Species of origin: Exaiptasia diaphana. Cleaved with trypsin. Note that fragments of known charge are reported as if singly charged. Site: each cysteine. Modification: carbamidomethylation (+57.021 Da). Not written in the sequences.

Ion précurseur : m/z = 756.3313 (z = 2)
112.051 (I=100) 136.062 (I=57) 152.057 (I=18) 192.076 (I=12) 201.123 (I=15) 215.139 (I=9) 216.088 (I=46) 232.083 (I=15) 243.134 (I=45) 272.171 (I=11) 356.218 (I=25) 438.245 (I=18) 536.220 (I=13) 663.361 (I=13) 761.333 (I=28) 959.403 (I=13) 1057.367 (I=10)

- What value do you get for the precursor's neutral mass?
  It is 1510.648 Da, since (m/z − 1.00728) × 2 gives that value.

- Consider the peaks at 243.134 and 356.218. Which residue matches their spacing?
  The observed gap, 113.084, agrees with the residue mass of leucine or isoleucine (L/I), 113.084.

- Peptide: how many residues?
  12 amino acid residues.

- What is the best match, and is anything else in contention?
  IEIVDT[+79.9663]PQPS[+79.9663]PR
Assignment confidence: 99%

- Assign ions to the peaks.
    272.171 y2+
  536.220 y4+
  761.333 y6+
  1057.367 y8+
  243.134 b2+
  356.218 b3+
  438.245 y4-H3PO4+
  663.361 y6-H3PO4+
  959.403 b8-NH3+
  215.139 a2+

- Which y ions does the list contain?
  y2, y4, y6 and y8.

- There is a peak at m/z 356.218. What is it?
  At m/z 356.218 the ion is b3+, which denotes the first 3 residues (IEI), charge 1+.